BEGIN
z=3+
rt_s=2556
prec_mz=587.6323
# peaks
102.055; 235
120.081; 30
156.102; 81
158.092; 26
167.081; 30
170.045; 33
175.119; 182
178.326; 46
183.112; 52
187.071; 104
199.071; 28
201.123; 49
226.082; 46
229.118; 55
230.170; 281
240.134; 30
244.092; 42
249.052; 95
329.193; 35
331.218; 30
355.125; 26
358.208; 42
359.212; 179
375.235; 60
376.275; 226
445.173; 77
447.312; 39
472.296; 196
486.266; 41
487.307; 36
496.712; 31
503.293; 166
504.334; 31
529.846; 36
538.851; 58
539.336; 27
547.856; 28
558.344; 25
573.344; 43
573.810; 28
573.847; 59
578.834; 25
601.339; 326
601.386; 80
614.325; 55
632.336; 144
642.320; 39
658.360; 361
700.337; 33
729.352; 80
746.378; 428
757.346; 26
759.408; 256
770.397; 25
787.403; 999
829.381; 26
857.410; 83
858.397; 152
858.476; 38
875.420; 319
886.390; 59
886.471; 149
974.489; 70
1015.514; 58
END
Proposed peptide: [TMT6plex]-ELEGEVENEQK[Lactyl]R
ID confidence: 75%
Runners-up: nothing close
Peak annotations: y1 (175.119), y2 (375.235), y3 (503.293), y4 (632.336), y5 (746.378), y6 (875.420), y7 (974.489), b1 (359.212), b2 (472.296), b3 (601.339), b4 (658.360), b5 (787.403), b6 (886.471), b7 (1015.514), y1-NH3 (158.092), y2-NH3 (358.208), y3-NH3 (486.266), y4-H2O (614.325), y5-NH3 (729.352), y6-H2O (857.410), y6-NH3 (858.397), a1 (331.218), a3 (573.344), a5 (759.408), a6 (858.476), internal EG (187.071), internal EV-CO (201.123), internal EN-H2O (226.082), internal EV (229.118), internal EN (244.092), Imm-E (102.055), cleaved tag (230.170)

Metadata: The sample was obtained from Mus musculus. Recorded for this sample: strain: C57BL/6J; material: quadriceps muscle; extract: TiO2 phosphopeptide enrichment (acetyl-lysine flow-through); sex: female; mixed groups: young, aged, aged + Corylin, pooled reference. Proteins were proteolysed with trypsin. Data were collected on Orbitrap Fusion Lumos.